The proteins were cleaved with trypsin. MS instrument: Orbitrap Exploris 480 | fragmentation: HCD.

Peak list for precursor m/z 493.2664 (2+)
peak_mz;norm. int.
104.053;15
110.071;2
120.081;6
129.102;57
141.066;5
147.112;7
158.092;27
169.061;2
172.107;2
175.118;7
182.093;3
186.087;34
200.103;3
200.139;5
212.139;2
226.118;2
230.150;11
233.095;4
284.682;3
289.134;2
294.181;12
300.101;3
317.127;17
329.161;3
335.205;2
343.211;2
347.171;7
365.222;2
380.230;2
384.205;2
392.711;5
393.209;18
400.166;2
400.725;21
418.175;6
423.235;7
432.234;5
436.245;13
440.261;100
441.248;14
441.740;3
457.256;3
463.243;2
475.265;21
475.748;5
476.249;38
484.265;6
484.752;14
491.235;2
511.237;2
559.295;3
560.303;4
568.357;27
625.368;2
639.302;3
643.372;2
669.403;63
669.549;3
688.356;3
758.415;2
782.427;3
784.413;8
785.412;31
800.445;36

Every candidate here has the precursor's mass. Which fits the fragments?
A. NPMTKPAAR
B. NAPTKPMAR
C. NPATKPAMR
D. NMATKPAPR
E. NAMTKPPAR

E. b and y ions matched in the spectrum: 2 for A, 5 for B, 2 for C, 10 for D and 13 for E.

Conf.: 99%
Fragment matches: 104.053 is Imm-M, 158.092 is a2, 169.061 is b2-NH3, 175.118 is y1, 186.087 is b2, 212.139 is int. TK-H2O, 230.150 is int. TK, 233.095 is int. MT, 284.682 is y5++, 289.134 is a3, 300.101 is b3-NH3, 317.127 is b3, 335.205 is y6++, 343.211 is y3, 400.166 is b4-H2O, 400.725 is y7++, 418.175 is b4, 423.235 is y4-NH3, 436.245 is y8++, 440.261 is y4, 484.265 is p-H2O++, 484.752 is p-NH3++, 568.357 is y5, 669.403 is y6, 782.427 is y7-H2O, 800.445 is y7